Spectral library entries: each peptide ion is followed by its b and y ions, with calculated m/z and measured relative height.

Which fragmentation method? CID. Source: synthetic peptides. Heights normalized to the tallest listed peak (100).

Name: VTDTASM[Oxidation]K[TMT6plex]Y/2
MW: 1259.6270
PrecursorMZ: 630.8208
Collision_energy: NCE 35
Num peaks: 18
201.123 2 b2+
316.150 4 b3+
387.207 2 y4++
417.198 8 b4+
422.725 6 y5++
473.249 9 y6++
488.235 22 b5+
530.763 21 y7++
539.339 47 y2+
540.284 100 b8++
575.267 5 b6+
581.287 8 y8++
686.374 20 y3+
722.303 9 b7+
773.406 72 y4+
844.444 20 y5+
945.491 8 y6+
1060.518 10 y7+

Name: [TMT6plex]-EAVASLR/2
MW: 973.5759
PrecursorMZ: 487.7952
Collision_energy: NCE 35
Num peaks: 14
175.119 74 y1+
273.174 4 y5++
288.203 11 y2+
308.692 4 y6++
359.213 55 b1+
375.235 18 y3+
430.250 39 b2+
446.272 66 y4+
529.318 42 b3+
545.341 21 y5+
600.355 72 b4+
616.378 67 y6+
687.387 100 b5+
800.472 47 b6+

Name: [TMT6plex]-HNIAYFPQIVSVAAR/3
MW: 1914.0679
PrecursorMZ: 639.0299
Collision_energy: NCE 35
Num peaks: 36
241.140 4 b2++
246.156 3 y2+
297.682 8 b3++
317.193 6 y3+
333.200 17 b4++
358.227 1 y7++
367.229 2 b1+
414.732 53 b5++
416.262 12 y4+
470.782 78 y9++
481.272 2 b2+
488.266 56 b6++
503.294 100 y5+
536.792 10 b7++
544.317 20 y10++
594.356 6 b3+
600.822 15 b8++
602.362 29 y6+
625.848 6 y11++
657.364 29 b9++
661.367 3 y12++
665.393 11 b4+
706.898 23 b10++
715.446 13 y7+
717.909 2 y13++
750.414 11 b11++
799.948 7 b12++
828.457 23 b5+
835.467 16 b13++
843.505 19 y8+
870.985 17 b14++
940.557 58 y9+
975.525 46 b6+
1087.626 6 y10+
1250.689 4 y11+
1321.726 1 y12+